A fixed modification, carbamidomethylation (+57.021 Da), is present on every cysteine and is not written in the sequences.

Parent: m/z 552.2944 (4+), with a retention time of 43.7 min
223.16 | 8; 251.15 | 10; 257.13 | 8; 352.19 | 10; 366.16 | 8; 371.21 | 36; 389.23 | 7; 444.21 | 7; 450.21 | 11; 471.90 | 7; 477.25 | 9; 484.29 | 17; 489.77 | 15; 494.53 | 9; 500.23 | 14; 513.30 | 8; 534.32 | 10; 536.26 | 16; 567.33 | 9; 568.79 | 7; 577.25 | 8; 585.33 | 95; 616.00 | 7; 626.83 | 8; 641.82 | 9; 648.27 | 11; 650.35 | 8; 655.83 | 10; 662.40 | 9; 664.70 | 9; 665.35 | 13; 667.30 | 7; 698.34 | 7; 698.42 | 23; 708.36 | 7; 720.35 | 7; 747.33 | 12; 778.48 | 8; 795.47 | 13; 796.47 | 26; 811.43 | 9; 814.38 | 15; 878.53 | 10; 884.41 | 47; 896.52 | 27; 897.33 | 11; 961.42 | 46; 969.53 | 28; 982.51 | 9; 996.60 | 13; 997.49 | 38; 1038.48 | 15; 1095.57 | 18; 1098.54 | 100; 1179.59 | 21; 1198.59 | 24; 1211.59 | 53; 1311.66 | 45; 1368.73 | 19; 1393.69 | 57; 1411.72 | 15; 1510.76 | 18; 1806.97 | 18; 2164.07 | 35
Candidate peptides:
1. DVVSHEFFHIVTPLTIHSK (0.99)
Mods: none
Elemental formula: C103H156N26O28
Theoretical neutral mass: 2205.1582 Da
Precursor mass error: -4.4 ppm
Backbone bonds with an ion: 10 of 18
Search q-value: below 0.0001
Neutral mass: 2205.148 Da
Residues whose order the peaks leave open: D1-V2, V3-E6, F8-I10, H17-K19
Labelled peaks: 371.21: y3, 389.23: y7-H2O++, 484.29: y4, 567.33: y5-H2O, 585.33: y5, 655.83: b11++, 664.70: y17+++, 667.30: b6, 698.42: y6, 795.47: y7, 811.43: b14++, 814.38: b7, 896.52: y8, 1211.59: b10, 1393.69: b12-H2O, 1411.72: b12

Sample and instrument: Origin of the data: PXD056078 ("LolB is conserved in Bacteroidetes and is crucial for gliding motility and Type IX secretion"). Derived from Flavobacterium johnsoniae. The proteins were cleaved with trypsin. Note that the instrument was timsTOF Pro.